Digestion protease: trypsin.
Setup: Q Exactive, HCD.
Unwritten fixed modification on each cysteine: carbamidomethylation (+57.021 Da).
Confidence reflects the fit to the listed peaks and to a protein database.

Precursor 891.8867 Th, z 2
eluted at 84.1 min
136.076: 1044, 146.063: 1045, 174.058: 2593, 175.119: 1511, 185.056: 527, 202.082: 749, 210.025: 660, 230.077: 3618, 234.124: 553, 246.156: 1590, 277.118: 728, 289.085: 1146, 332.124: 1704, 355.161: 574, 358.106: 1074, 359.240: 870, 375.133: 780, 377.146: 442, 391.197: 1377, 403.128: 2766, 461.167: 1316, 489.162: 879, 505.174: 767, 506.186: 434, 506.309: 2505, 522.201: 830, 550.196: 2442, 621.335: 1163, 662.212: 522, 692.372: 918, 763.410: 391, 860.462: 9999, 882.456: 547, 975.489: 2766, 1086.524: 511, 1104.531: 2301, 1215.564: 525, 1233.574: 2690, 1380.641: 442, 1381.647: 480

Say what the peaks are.
146.063 [a1] | 174.058 [b1] | 175.119 [y1] | 202.082 [internal DN-CO] | 230.077 [internal DN] | 246.156 [y2] | 277.118 [internal FE] | 289.085 [b2] | 355.161 [internal DPAA] | 359.240 [y3] | 375.133 [a3] | 377.146 [internal DNF] | 403.128 [b3] | 506.186 [internal DNFE] | 506.309 [y4] | 522.201 [a4] | 550.196 [b4] | 621.335 [y5] | 662.212 [b5-NH3] | 692.372 [y6] | 763.410 [y7] | 860.462 [y8] | 975.489 [y9] | 1086.524 [y10-H2O] | 1104.531 [y10] | 1215.564 [y11-H2O] | 1233.574 [y11] | 1380.641 [y12] | 1381.647 [y12 isotope]

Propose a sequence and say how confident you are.
(ac)-MDNFEEDPAADFLAR
Probability correct: 0.99
Alternative assignments: none found

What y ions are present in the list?
y1, y2, y3, y4, y5, y6, y7, y8, y9, y10, y11 and y12.

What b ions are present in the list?
b1, b2, b3 and b4.

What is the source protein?
Clathrin light chain (PLOB_00010779, A0ABN8QWG7), residues 1 to 15.